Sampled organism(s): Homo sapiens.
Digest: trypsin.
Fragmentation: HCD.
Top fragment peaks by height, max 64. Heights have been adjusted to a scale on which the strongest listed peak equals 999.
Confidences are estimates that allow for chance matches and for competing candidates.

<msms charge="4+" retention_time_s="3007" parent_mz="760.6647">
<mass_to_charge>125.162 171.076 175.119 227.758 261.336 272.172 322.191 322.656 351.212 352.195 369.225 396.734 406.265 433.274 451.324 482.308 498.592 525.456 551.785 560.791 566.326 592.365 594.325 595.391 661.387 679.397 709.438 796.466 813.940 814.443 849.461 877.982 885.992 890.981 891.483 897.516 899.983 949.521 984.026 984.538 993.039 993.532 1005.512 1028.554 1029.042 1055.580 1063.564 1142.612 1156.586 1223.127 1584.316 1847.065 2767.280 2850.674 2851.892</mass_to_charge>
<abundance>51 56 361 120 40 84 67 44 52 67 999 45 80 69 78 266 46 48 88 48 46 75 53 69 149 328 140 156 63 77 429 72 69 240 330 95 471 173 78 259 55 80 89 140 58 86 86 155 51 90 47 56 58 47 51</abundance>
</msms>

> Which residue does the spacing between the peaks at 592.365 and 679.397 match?
Difference 87.032, in line with serine (S) (residue mass 87.032).

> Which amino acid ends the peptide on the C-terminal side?
Residue: arginine (R).

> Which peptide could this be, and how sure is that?
  (tmtpro)-TVSSPPTSPRPGSAATVSASTSNIIPPR (0.99)

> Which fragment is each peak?
y3 at 369.225, b16 2+ at 899.983, b15 2+ at 849.461, y1 at 175.119, b16-NH3 2+ at 891.483, b4 at 679.397, y4 at 482.308, y9 at 984.538, b16-H2O 2+ at 890.981, b17 2+ at 949.521, y7 at 796.466, y11 at 1142.612, b4-H2O at 661.387, b19 2+ at 1028.554, y6 at 709.438, y8 at 897.516, b23 2+ at 1223.127, b20-NH3 2+ at 1063.564, y10 at 1055.580, y2 at 272.172, b1 at 406.265, b18 2+ isotope at 993.532, b18-H2O 2+ at 984.026, b14 2+ isotope at 814.443, b3 at 592.365, y5 at 595.391, y3-NH3 at 352.195, b14 2+ at 813.940, b18 2+ at 993.039, y3-H2O at 351.212

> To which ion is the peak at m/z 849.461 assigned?
The m/z 849.461 peak is b15 2+, meaning the first 15 residues (TVSSPPTSPRPGSAA), charge 2+.

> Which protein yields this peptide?
Signal recognition particle subunit SRP72 (SRP72, O76094), residues 618 to 645.

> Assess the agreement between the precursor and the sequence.
The calculated m/z equals 760.6653; accordingly, the error equals -0.8 ppm.

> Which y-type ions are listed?
y1, y2, y3, y4, y5, y6, y7, y8, y9, y10 and y11.